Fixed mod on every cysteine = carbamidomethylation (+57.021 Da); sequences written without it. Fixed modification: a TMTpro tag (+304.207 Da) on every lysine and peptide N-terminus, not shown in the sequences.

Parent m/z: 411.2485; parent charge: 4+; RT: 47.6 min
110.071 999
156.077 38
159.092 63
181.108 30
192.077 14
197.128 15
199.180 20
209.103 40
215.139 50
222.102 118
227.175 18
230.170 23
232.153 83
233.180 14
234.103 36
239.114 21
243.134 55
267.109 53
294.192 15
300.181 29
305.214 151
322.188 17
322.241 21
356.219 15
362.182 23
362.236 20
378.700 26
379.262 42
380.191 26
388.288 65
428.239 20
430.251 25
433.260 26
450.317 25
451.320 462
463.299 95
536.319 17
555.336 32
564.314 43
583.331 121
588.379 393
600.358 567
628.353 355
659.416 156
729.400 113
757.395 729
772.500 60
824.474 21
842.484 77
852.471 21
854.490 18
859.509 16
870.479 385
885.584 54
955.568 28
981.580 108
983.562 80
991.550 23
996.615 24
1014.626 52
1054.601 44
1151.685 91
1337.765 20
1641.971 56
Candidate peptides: {"WHELLAHK": 0.99}
Elemental formula: C65[13C]14H122N16[15N]4O17
Calculated monoisotopic mass: 1640.9648 Da
Share of listed intensity explained: 83%
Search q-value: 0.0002
From protein: Acid ceramidase (Asah1, Q6P7S1)
Organism: Rattus norvegicus
Neutral mass: 1640.965 Da
Matched peaks: imm. H = 110.071, imm. W = 159.092, int AH-CO = 181.108, int LL-CO = 199.180, int AH = 209.103, int EL-CO = 215.139, int LL = 227.175, int HE-CO = 239.114, int EL = 243.134, int HE = 267.109, whole tag = 305.214, int LAH = 322.188, int ELL = 356.219, int HEL-H2O = 362.182, int HEL = 380.191, y1 = 451.320, a1 = 463.299, y2 = 588.379, a2 = 600.358, b2 = 628.353, y3 = 659.416, a3 = 729.400, b3 = 757.395, y4 = 772.500, a4 = 842.484, b4-H2O = 852.471, b4 = 870.479, y5 = 885.584, a5 = 955.568, b5 = 983.562, y6-H2O = 996.615, y6 = 1014.626, b6 = 1054.601, y7 = 1151.685, p = 1641.971

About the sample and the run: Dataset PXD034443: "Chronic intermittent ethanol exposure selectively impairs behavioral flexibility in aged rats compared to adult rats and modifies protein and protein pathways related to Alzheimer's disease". Organism of origin: Rattus norvegicus. Sample conditions: material: hippocampus; time: young adult (8 weeks old at start); tmt mix: ethanol gavage and water gavage rats; fraction: 16. Proteolysis: trypsin. Note that the instrument was Q Exactive HF.